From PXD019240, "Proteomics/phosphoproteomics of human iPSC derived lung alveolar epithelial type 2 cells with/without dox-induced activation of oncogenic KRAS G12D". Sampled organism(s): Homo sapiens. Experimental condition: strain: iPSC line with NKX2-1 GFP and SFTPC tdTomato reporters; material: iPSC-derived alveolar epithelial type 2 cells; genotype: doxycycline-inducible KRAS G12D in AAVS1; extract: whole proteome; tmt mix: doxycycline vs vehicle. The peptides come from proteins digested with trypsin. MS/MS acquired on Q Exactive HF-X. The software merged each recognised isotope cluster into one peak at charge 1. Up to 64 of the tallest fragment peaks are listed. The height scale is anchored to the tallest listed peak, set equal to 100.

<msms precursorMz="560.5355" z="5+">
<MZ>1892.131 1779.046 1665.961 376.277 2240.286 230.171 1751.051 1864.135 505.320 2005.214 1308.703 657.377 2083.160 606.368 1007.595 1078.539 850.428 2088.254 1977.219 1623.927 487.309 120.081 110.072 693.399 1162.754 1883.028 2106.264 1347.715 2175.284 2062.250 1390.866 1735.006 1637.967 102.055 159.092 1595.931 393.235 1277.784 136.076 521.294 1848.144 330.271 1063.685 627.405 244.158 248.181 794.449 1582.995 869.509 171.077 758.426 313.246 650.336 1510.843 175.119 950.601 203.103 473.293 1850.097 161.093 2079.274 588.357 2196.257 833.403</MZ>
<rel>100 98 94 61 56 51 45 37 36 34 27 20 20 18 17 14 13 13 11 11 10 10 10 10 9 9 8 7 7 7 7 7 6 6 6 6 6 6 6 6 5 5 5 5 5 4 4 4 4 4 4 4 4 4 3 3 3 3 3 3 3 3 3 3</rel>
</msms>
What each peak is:
m/z 376.277: y1
m/z 505.320: y2
m/z 606.368: y3
m/z 693.399: y4
m/z 794.449: y5
m/z 393.235: b1
m/z 521.294: b2
m/z 650.336: b3
m/z 1007.595: b4
m/z 1308.703: b6
m/z 1665.961: b7
m/z 1779.046: b8
m/z 1892.131: b9
m/z 2005.214: b10
m/z 2106.264: b11
m/z 487.309: y2-H2O
m/z 244.158: y2-H2O^2
m/z 588.357: y3-H2O
m/z 2088.254: b11-H2O
m/z 2175.284: b12-H2O
m/z 1637.967: a7
m/z 1751.051: a8
m/z 1864.135: a9
m/z 1977.219: a10
m/z 473.293: internal DK(+229.16)
m/z 102.055: imm. E
m/z 136.076: imm. Y
m/z 159.092: imm. W
m/z 230.171: tag ion
Likeliest peptide: (+229.16)-YQEK(+229.16)WDK(+229.16)LLLTSTEK(+229.16) (99%)
Elemental formula: C118[13C]16H216N24[15N]4O35
Monoisotopic mass: 2797.6401 Da
Error: +0.4 ppm
Bonds covered: 13 of 14
From protein: tRNA methyltransferase 10 homolog C (TRMT10C, Q7L0Y3)
Protein's organism: Homo sapiens